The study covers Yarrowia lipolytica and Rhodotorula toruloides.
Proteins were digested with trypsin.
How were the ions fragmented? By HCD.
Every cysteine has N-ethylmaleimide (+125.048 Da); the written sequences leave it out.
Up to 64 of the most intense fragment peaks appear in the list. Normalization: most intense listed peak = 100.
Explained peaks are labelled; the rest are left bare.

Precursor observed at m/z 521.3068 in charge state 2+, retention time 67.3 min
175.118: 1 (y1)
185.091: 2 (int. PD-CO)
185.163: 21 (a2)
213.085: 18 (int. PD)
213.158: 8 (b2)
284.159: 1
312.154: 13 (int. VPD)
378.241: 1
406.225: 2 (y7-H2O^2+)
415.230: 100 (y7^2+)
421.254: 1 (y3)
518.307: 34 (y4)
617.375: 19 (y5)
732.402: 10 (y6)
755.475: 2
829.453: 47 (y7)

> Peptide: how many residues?
9 residues in total.

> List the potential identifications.
LVPDVPVFR - very high

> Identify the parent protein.
Poly(A) polymerase (FGENESH: predicted gene_9.278, A0A0K3CPF2, Rhodotorula toruloides), residues 199 to 207; number of other genes with the same peptide: 2.

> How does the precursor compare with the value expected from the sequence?
The calculated m/z equals 521.3082; accordingly, the error equals -2.7 ppm.

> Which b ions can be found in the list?
b2.

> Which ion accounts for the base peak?
m/z 415.230 is labelled y7^2+, which refers to the last 7 residues (PDVPVFR), charge 2+.